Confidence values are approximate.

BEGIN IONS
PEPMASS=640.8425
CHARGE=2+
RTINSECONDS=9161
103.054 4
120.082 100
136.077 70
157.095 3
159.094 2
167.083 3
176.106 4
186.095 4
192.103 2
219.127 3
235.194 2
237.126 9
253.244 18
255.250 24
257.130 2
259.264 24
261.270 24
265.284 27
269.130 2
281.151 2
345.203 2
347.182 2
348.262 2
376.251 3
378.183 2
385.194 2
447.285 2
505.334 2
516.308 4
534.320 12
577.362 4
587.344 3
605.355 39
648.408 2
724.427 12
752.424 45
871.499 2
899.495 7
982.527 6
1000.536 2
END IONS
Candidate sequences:
1. [TMTpro]-AASAFFTYV, almost certain, 99%
Mods: a TMTpro tag on the N-terminus | Mass error: -5.4 ppm | Explained intensity: 65% | Backbone bonds with an ion: 7 of 8 | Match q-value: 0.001 | Source protein: Cytosolic acyl coenzyme A thioester hydrolase (Acot7, A0A8C2LKR1) | Residues: 325-333 | Observed mass: 1279.670 Da | Specificity: one end was not made by the enzyme
Fragment matches:
imm F: 120.082
imm Y: 136.077
y2: 281.151
a1: 348.262
b1: 376.251
b2: 447.285
b3-H2O: 516.308
b3: 534.320
a4: 577.362
b4-H2O: 587.344
b4: 605.355
a5: 724.427
b5: 752.424
a6: 871.499
b6: 899.495
b7-H2O: 982.527
b7: 1000.536

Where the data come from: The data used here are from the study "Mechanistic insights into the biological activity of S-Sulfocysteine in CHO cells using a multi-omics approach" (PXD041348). Taxonomy: Cricetulus griseus. Conditions of this sample: run type: fraction series; strain: CHO-K1 GS; material: cells; extract: tryptic peptides, high pH reversed-phase fraction; fraction: fraction 4. enzyme=trypsin. Instrument for these spectra: timsTOF Pro.